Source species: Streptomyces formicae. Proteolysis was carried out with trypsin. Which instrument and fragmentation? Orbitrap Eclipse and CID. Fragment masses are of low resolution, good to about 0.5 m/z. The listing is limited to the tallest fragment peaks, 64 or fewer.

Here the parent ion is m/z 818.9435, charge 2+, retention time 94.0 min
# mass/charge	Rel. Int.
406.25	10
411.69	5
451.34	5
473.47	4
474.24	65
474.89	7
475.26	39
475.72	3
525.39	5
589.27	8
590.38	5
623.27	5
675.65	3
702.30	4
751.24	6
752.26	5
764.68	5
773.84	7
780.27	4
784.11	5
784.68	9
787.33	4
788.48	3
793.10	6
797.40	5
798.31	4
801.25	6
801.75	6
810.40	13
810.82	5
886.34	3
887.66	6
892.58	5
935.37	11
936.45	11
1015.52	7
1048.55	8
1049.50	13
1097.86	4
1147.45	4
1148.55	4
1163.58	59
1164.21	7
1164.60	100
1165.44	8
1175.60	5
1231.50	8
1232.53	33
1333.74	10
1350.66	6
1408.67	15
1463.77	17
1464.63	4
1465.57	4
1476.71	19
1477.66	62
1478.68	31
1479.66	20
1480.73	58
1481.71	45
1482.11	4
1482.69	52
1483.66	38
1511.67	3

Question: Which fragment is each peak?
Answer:
474.24,y3 +WLR
589.27,y4 +D
702.30,y5 +L
1231.50,y10
406.25,b1 +[TMTpro]-T
623.27,b3 +GC[Carbamidomethyl]
751.24,b4 +Q
935.37,b6 +AL
1048.55,b7 +L
1163.58,b8 +D
797.40,y6-H2O

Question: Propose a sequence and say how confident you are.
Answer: [TMTpro]-TGC[Carbamidomethyl]QALLDWLR
Posterior probability: 0.99
Other candidates: none

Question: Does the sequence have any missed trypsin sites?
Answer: No site was missed.

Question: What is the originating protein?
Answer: acylphosphatase (KY5_5758, A0A291QGY8), residues 55 to 65.

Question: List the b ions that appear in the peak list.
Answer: b1, b3, b4, b6, b7 and b8.